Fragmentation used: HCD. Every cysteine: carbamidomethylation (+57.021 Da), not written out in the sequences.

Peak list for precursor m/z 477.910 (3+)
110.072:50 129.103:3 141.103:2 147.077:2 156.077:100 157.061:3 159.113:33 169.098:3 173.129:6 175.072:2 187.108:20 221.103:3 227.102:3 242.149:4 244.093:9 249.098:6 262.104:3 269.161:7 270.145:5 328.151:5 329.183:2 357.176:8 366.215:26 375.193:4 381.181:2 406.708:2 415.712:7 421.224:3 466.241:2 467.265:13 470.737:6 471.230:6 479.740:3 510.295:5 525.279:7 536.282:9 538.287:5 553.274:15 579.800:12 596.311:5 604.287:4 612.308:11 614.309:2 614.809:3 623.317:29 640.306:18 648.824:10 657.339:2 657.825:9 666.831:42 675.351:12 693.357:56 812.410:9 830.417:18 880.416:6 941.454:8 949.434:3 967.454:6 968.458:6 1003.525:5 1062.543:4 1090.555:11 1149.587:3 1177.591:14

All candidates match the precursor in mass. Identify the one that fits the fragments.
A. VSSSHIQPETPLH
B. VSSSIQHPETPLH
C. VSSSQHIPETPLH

Candidate B.

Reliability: fairly confident
Peak labels: {"110.07": "Imm-H", "147.08": "internal SS-CO", "156.08": "y1", "157.06": "internal SS-H2O", "159.11": "a2", "169.10": "b2-H2O", "175.07": "internal SS", "187.11": "b2", "227.10": "internal PE", "242.15": "internal IQ", "244.09": "internal SSS-H2O", "262.10": "internal SSS", "269.16": "y2", "328.15": "internal PET", "329.18": "internal SIQ", "366.22": "y3", "406.71": "y7-H2O(2+)", "415.71": "y7(2+)", "466.24": "internal SIQH", "467.27": "y4", "470.74": "y8-H2O(2+)", "471.23": "y8-NH3(2+)", "479.74": "y8(2+)", "536.28": "y9(2+)", "538.29": "internal PETPL", "579.80": "y10(2+)", "614.31": "y11-H2O(2+)", "614.81": "y11-NH3(2+)", "623.32": "y11(2+)", "657.83": "y12-H2O(2+)", "666.83": "y12(2+)", "675.35": "y6-H2O", "693.36": "y6", "812.41": "y7-H2O", "830.42": "y7", "941.45": "y8-NH3"}